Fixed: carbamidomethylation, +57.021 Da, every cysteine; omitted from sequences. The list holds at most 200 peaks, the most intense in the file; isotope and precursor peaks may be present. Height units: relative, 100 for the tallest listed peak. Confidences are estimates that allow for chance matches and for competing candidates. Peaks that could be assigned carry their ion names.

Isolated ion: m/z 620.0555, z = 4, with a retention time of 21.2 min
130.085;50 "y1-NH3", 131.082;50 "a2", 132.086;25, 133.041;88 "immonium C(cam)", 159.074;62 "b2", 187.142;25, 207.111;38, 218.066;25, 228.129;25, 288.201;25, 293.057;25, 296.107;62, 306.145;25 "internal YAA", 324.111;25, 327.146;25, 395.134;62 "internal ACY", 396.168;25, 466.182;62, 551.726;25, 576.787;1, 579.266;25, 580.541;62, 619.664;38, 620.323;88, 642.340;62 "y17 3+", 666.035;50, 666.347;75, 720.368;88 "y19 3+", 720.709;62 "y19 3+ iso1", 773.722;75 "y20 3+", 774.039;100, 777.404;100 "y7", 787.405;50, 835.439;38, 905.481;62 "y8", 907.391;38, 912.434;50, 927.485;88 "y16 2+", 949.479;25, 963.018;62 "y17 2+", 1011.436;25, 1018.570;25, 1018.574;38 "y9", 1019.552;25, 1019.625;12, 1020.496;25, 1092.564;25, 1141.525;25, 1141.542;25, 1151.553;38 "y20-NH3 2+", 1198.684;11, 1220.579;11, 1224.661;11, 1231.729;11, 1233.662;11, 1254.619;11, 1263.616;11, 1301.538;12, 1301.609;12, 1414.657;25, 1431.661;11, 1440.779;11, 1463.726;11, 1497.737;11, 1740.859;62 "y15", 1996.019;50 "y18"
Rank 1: SACYAALQDHENVIKDTTEAIK
P(correct): 90%
Not ruled out: nothing close
Mods: only the fixed ones
Molecular formula: C105H169N29O38S
Monoisotopic mass: 2476.1904 Da
Observed mass: 2476.193 Da
Residues the ladder does not order: S1-A2, Q8-V13, D16-K22

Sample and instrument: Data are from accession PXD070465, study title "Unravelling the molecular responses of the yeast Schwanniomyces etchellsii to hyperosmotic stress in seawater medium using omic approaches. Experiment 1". The digesting enzyme was trypsin. Instrument | TripleTOF 6600+.